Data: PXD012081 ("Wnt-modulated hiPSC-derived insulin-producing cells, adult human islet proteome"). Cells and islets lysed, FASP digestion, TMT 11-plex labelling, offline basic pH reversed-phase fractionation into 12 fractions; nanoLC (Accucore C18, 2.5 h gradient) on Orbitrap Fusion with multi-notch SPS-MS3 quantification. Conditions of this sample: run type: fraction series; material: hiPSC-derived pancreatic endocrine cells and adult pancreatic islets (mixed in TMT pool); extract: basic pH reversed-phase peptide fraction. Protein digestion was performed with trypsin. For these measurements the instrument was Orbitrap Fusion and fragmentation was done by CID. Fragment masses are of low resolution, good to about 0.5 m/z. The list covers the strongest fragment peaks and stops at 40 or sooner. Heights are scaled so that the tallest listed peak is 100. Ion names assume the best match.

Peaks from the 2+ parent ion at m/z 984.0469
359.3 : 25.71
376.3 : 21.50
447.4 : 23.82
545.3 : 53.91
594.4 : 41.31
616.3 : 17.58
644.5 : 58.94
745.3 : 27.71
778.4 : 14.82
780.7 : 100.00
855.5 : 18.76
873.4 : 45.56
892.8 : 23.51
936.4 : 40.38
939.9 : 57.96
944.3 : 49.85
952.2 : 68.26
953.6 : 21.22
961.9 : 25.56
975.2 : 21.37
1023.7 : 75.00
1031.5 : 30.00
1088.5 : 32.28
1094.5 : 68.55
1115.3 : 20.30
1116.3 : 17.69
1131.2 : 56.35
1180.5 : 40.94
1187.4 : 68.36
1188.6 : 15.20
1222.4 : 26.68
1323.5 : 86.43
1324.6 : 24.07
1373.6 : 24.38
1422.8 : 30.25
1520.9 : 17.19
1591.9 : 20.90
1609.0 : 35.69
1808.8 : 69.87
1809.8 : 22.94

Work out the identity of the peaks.
y1 +K[+229.1629] 376.3 | y2 +A 447.4 | y3 +F 594.4 | y4 +W 780.7 | y6 +GV 936.4 | y7 +S 1023.7 | y8 +A 1094.5 | y9 +Q 1222.4 | y10 +T 1323.5 | y11 +V 1422.8 | y12 +W 1609.0 | b1 +[+229.1629]-E 359.3 | b2 +W 545.3 | b3 +V 644.5 | b4 +T 745.3 | b5 +Q 873.4 | b6 +A 944.3 | b7 +S 1031.5 | b8 +G 1088.5 | b9 +V 1187.4 | b10 +W 1373.6 | b11 +F 1520.9 | b5-H2O 855.5 | a3 616.3 | b12 or y12-NH3 1591.9 | precursor-H2O(2+) 975.2 | y10 13C 1324.6

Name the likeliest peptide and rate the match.
[+229.1629]-EWVTQASGVWFAK[+229.1629], almost certain, 99%

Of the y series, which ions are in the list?
y1, y2, y3, y4, y6, y7, y8, y9, y10, y11 and y12.

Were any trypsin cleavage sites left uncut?
Count: 0.

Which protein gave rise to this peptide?
Carboxypeptidase A1 (CPA1, P15085), residues 182 to 194.

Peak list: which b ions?
b1, b2, b3, b4, b5, b6, b7, b8, b9, b10 and b11.